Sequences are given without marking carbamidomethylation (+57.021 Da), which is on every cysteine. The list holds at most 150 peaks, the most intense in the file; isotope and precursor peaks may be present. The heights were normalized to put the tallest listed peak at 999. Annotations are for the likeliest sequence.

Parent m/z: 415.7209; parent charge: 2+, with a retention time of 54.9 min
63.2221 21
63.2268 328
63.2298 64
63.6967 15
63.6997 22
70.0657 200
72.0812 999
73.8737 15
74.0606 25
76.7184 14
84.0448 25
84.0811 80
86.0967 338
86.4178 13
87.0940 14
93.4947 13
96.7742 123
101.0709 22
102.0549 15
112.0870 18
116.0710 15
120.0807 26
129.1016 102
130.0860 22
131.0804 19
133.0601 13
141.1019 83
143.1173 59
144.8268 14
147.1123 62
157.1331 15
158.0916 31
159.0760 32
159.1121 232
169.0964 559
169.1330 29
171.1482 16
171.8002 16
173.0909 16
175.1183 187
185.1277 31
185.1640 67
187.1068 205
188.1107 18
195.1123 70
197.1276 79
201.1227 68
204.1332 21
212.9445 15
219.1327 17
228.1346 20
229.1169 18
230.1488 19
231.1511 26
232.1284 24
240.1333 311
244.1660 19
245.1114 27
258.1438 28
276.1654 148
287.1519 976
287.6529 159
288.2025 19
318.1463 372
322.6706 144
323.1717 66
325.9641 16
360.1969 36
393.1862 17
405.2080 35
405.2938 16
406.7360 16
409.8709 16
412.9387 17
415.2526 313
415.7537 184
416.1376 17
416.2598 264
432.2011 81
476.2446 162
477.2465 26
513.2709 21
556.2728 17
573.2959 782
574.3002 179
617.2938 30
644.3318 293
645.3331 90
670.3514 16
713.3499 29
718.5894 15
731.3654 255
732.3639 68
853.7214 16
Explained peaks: 72.08: immonium V; 287.15: y5²⁺; 573.30: y5; 169.10: b2-H2O; 240.13: b3-H2O; 644.33: y6; 731.37: y7; 159.11: a2; 187.11: b2; 70.07: immonium P; 175.12: y1; 574.30: y5+i; 476.24: y4; 287.65: y5²⁺+i; 276.17: y2; 322.67: y6²⁺; 645.33: y6+i; 732.36: y7+i; 323.17: y6²⁺+i; 405.21: y3; 159.08: internal-SA; 158.09: y1-NH3; 713.35: y7-H2O; 258.14: b3; 477.25: y4+i; 84.04: immonium E-H2O; 74.06: immonium T; 230.15: a3; 131.08: internal-SA-CO; 112.09: immonium R-NH3; 188.11: b2+i; 556.27: y5-NH3; 102.05: immonium E
Sequence: VSAPAETR (99%)
Precursor mass error: -2.6 ppm
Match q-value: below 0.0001
Neutral mass: 829.427 Da

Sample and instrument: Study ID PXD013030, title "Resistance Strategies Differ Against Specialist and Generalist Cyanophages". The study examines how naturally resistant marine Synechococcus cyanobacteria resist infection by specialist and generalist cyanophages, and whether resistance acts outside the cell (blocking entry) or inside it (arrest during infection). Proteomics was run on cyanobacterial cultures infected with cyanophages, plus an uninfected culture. Digest: trypsin. Acquisition: HCD on Q Exactive.